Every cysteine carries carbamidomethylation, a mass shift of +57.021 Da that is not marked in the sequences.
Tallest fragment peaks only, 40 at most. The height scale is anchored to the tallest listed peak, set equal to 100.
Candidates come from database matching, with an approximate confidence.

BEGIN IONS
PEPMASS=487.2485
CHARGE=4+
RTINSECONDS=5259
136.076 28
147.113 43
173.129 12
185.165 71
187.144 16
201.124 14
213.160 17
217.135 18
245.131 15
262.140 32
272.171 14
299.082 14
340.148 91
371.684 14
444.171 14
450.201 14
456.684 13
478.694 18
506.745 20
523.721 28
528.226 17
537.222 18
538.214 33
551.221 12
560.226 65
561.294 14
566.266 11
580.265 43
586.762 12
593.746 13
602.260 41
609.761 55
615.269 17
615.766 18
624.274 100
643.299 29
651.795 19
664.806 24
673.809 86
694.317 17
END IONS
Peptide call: ISERPYHEM[+15.9949]LLDAIDK
P(correct): 90%
Elemental formula: C85H136N22O28S
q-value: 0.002
Neutral mass: 1944.965 Da
Order not fixed by the main ion series: I1-S2, E3-E8, D12-I14
Fragment assignments: 147.113 -> y1+, 262.140 -> y2+, 561.294 -> y5+, 201.124 -> b2+, 506.745 -> b8++, 580.265 -> b9++, 173.129 -> a2+, 136.076 -> imm Y

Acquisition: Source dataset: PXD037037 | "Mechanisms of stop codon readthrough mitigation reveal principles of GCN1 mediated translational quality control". Organisms in this study: Caenorhabditis elegans and Homo sapiens. Digestion of the proteins employed trypsin. MS2 spectra: HCD, acquired on Q Exactive HF.